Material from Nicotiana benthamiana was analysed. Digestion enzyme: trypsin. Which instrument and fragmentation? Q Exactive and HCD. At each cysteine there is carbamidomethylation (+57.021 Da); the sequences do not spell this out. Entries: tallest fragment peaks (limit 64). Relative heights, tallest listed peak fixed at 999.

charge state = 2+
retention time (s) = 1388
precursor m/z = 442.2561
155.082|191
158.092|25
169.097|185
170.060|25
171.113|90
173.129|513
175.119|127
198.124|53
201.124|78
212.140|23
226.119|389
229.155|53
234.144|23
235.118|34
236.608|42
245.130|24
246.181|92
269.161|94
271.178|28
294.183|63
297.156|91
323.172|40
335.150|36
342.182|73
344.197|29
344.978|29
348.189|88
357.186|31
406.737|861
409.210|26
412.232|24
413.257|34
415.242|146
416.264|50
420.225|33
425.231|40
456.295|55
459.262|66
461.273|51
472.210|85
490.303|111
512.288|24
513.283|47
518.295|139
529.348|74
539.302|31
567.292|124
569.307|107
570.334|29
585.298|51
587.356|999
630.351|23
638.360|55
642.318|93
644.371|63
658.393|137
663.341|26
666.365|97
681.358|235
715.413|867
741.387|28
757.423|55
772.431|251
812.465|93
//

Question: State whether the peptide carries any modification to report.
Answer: None to report.

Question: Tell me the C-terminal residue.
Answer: K (lysine).

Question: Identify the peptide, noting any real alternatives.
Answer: APGAPPFVK (99%)

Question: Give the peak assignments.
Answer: 155.08 internal-PG, 169.10 b2, 198.12 a3, 226.12 b3, 229.16 y2-NH3, 245.13 internal-PF, 246.18 y2, 269.16 a4, 294.18 y5++, 297.16 b4, 323.17 internal-PGAP, 342.18 internal-PPF, 344.20 internal-PFV, 406.74 y8++, 420.23 internal-PGAPP, 490.30 y4, 567.29 internal-PGAPPF, 570.33 y5-NH3, 587.36 y5, 658.39 y6, 715.41 y7, 812.47 y8